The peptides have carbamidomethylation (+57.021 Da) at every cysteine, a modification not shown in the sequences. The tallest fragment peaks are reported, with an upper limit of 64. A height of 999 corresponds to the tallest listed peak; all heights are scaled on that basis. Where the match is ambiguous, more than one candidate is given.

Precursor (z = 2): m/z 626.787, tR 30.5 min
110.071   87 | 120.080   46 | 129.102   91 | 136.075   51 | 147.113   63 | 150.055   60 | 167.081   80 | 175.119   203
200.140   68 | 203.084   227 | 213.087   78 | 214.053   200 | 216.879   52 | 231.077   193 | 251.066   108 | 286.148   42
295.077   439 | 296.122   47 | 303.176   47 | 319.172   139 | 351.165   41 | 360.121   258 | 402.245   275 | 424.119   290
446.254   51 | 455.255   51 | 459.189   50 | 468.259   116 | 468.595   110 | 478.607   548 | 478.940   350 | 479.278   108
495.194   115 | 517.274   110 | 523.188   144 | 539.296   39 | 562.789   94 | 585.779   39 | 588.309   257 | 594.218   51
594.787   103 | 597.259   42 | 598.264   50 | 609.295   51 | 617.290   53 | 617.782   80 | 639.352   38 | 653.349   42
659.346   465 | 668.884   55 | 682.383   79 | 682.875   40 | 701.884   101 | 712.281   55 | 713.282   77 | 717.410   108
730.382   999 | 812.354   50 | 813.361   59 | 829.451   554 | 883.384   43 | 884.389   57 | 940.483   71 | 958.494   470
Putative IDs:
#1 M(+15.99)M(+15.99)EVAAADVQR (firm)
Modifications: oxidation on M1 and oxidation on M2
Monoisotopic mass: 1251.5588 Da
Cleavages seen: 9 of 10
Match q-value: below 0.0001
Precursor neutral mass: 1251.559 Da
Residues the ladder does not order: none
Ion assignments: y7 730.382, y8 829.451, y9 958.494, y6 659.346, b2 295.077, b3 424.119, y3 402.245, b3-CH4SO 360.121, y5 588.309, y1 175.119, b2-CH4SO 231.077, b4 523.188, a4 495.194, y4 517.274, precursor-CH4SO²⁺ 594.787, precursor-H2O²⁺ 617.782, y9-H2O 940.483, b4-CH4SO 459.189, y2 303.176, y2-NH3 286.148

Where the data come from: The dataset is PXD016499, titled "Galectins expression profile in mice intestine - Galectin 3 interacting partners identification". Biological source: Mus musculus. Conditions of this sample: strain: C57BL/6; material: jejunum enterocytes. Enzyme used for proteolysis: trypsin. Fragmented by HCD.